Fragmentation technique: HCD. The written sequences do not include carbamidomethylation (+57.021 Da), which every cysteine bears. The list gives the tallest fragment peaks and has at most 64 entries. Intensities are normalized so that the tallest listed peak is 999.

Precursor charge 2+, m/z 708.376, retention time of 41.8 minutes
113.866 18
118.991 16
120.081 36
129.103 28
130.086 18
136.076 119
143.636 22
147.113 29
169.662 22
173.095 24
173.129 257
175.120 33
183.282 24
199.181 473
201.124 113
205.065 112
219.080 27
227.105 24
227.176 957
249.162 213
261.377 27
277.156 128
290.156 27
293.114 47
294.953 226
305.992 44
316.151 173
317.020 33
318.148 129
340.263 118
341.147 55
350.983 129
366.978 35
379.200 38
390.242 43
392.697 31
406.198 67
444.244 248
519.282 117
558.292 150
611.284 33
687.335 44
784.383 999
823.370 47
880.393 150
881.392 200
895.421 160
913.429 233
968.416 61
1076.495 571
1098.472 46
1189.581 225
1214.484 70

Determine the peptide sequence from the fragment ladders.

Since the precursor at m/z 708.376 has charge 2+, its neutral mass is 1414.737 Da.

y series, C-terminal residue first, counted from water plus a proton (19.018):
y1 147.113: +128.095 = K
y ion 444.244: +297.131 = a gap that this step does not resolve
y ion 558.292: +114.048 = N
y ion 687.335: +129.043 = E
y ion 784.383: +97.048 = P
y ion 913.429: +129.046 = E
y ion 1076.495: +163.066 = Y
y ion 1189.581: +113.086 = L/I
Final y -> MH+: 226.16 = perhaps L/I + L/I

b ladder, read from the N-terminal end, beginning with a proton (1.007):
b2 227.176: +226.169 = perhaps L/I + L/I
b3 340.263: +113.087 = L/I

So far the sequence reads <226.169>LYEPEN<297.131>K, with masses in place of the unread parts. Read L as L or I.

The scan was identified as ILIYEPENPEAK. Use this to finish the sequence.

IL accounts for the 226.169 gap (calc. 226.168).
PEA accounts for the 297.131 gap (calc. 297.132).
The whole peptide comes to 1414.734 Da, against 1414.737 measured.

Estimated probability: 99%
Peak annotations:
ion	m/z
y(7)+	784.38
b(2)+	227.18
y(9)+	1076.50
a(2)+	199.18
y(4)+	444.24
y(8)+	913.43
y(10)+	1189.58
IY-CO internal	249.16
y(8)-H2O+	895.42
y(5)+	558.29
IY internal	277.16
Y immonium	136.08
b(3)+	340.26
LIYE internal	519.28
y(2)-NH3+	201.12
IYE internal	406.20
PEN internal	341.15
YE internal	293.11
y(6)+	687.34
LIY internal	390.24
y(7)++	392.70
y(1)+	147.11
y(1)-H2O+	129.10
EP internal	227.11
y(1)-NH3+	130.09